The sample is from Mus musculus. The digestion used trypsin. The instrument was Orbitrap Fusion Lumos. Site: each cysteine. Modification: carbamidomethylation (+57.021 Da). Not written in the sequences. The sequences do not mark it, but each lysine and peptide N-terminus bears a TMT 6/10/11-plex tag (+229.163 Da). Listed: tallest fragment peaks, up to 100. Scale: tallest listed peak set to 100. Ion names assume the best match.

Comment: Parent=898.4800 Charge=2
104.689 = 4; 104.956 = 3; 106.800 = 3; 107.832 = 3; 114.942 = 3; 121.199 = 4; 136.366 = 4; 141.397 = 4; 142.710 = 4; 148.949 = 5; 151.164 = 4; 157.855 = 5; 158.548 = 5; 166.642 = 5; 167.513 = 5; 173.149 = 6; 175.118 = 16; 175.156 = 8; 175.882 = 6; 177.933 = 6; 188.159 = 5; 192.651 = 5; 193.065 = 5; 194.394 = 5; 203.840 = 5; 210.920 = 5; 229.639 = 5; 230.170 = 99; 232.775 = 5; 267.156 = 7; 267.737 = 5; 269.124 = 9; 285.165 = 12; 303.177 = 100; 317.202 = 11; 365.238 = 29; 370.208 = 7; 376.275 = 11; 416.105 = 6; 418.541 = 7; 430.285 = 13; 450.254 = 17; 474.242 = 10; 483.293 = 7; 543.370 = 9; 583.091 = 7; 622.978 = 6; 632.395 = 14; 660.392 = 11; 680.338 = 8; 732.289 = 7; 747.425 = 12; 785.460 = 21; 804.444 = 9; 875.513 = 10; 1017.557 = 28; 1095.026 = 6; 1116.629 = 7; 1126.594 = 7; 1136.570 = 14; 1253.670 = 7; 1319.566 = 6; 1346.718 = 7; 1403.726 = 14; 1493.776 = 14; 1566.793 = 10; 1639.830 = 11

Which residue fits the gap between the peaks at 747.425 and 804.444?
Taking the difference yields 57.019, in agreement with glycine (G), residue mass 57.021.

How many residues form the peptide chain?
Residues: 14.

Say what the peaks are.
175.118 y(1) +R; 303.177 y(2) +Q; 680.338 y(5) +VYD; 1136.570 y(10); 1346.718 y(12) +PL; 1403.726 y(13) +G; 450.254 b(2) +YG; 660.392 b(4) +PL; 747.425 b(5) +S; 804.444 b(6) +G; 1017.557 b(8) +VN; 1116.629 b(9) +V; 1493.776 b(12) +VYD; 285.165 y(2)-H2O; 365.238 a(1); 632.395 a(4); 370.208 internal-GVNV; 230.170 intact tag

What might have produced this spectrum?
YGPLSGVNVVYDQR
Certainty: high, 99%
Also possible: none found